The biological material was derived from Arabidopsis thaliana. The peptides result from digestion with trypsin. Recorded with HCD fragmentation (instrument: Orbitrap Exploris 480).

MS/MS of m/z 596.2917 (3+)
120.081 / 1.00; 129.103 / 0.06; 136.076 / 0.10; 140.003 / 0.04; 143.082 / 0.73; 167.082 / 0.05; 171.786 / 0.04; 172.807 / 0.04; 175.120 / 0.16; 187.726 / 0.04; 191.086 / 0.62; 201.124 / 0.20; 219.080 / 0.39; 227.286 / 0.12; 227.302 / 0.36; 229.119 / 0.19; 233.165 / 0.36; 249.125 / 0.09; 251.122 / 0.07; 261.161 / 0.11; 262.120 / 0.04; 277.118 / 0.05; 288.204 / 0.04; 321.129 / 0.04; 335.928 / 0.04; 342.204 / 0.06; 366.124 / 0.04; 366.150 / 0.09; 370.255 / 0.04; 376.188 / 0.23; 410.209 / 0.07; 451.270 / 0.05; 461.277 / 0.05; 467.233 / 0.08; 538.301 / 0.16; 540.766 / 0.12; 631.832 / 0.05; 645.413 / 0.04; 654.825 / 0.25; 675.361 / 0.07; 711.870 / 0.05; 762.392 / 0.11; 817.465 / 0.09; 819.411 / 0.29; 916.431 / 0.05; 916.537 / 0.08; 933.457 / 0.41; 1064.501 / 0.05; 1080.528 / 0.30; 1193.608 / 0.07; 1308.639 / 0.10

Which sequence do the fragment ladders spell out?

Precursor (3+) at m/z 596.2917: neutral mass 1785.853 Da.

Take water plus a proton (19.018) as the start and read the y series from the C-terminus:
y1 175.120: +156.102 = R
y2 288.204: +113.084 = L/I
y3 451.270: +163.066 = Y
y4 538.301: +87.031 = S
y5 675.361: +137.060 = H
y6 762.392: +87.031 = S
y7 819.411: +57.019 = G
y8 933.457: +114.046 = N
y9 1080.528: +147.071 = F
y10 1193.608: +113.080 = L/I
y11 1308.639: +115.031 = D
The last y ion falls 478.22 short of MH+, which corresponds to unidentified residues

The b ladder begins at 1.007 (a proton) and is read from the N-terminus:
b2 219.080: +218.073 = a gap that may be A + M(+15.99), or M + S (this step gives no order)
b3 366.150: +147.070 = F

b 366.150 plus y 1308.639 differs from the neutral mass plus two protons by 113.08 = L/I

Sequence with mass gaps: [gap 218.073]FLDLFNGSHSYLR. Each L may be isoleucine.

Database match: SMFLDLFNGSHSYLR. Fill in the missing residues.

- SM: calculated 218.073, observed 218.073
Peptide mass: 1785.851 Da (calculated).

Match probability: 0.99
What each peak is: {"120.081": "immonium F", "136.076": "immonium Y", "175.120": "y1", "191.086": "a2", "201.124": "internal-LD-CO", "219.080": "b2", "229.119": "internal-LD", "233.165": "internal-FL-CO", "261.161": "internal-FL", "262.120": "internal-FN", "288.204": "y2", "342.204": "internal-LDL", "366.150": "b3", "376.188": "internal-FLD", "410.209": "y7++", "451.270": "y3", "467.233": "y8++", "538.301": "y4", "540.766": "y9++", "654.825": "y11++", "675.361": "y5", "762.392": "y6", "819.411": "y7", "916.431": "y8-NH3", "933.457": "y8", "1080.528": "y9", "1193.608": "y10", "1308.639": "y11"}